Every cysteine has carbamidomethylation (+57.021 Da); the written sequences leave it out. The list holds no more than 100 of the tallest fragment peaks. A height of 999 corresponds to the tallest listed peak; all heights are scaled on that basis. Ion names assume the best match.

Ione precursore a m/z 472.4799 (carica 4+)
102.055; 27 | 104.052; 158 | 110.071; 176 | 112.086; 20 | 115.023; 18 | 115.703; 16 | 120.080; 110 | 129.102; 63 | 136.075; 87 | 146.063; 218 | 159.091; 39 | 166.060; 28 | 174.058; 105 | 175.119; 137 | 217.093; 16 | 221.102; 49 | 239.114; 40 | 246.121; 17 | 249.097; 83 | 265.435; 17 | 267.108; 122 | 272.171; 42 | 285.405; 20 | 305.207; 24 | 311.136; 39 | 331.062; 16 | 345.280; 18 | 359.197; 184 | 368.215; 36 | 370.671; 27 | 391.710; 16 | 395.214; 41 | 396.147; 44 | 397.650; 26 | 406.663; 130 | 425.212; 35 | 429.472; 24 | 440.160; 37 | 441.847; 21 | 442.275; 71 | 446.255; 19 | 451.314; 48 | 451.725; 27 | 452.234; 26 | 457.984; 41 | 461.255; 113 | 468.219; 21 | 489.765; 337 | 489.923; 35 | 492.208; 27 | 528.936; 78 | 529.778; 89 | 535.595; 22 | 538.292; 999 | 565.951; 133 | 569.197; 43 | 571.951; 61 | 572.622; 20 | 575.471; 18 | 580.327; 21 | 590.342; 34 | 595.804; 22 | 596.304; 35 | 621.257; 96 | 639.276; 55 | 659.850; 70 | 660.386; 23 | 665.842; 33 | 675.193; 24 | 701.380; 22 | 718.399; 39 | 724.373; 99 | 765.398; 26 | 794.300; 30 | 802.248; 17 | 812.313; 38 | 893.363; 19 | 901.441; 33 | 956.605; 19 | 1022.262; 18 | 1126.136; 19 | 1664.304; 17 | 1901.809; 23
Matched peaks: 102.055 (E immonium) | 104.052 (M immonium) | 110.071 (H immonium) | 112.086 (R-NH3 immonium) | 136.075 (Y immonium) | 146.063 (a1) | 159.091 (W immonium) | 174.058 (b1) | 175.119 (y1) | 239.114 (int. EH-CO) | 249.097 (int. EH-H2O) | 267.108 (int. EH) | 359.197 (y8^3) | 368.215 (y5^2) | 396.147 (int. EHE) | 406.663 (b6^2) | 440.160 (b3) | 461.255 (y6^2) | 468.219 (p-NH3^4) | 489.765 (y7^2) | 528.936 (y12^3) | 529.778 (y8-NH3^2) | 538.292 (y8^2) | 569.197 (b4) | 571.951 (y13^3) | 590.342 (y4-NH3) | 595.804 (y9^2) | 659.850 (y10^2) | 718.399 (y5-NH3) | 724.373 (y11^2) | 812.313 (b6)
Hits:
1. [Acetyl]-MEHEKDPGWQYLRR (prob. 99%)
Mods: acetylation on the N-terminus
Elemental formula: C83H123N25O24S
Calculated mass: 1885.8894 Da
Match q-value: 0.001
Measured neutral mass: 1885.890 Da
Residues the ladder does not order: Q10-R13

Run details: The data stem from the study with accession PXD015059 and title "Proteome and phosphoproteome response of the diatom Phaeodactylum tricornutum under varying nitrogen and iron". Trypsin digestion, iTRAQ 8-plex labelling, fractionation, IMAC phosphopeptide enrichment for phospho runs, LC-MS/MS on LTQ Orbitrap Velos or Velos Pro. Experimental condition: organism: Phaeodactylum tricornutum; material: cells. Protease: trypsin. Instrument: LTQ Orbitrap Velos.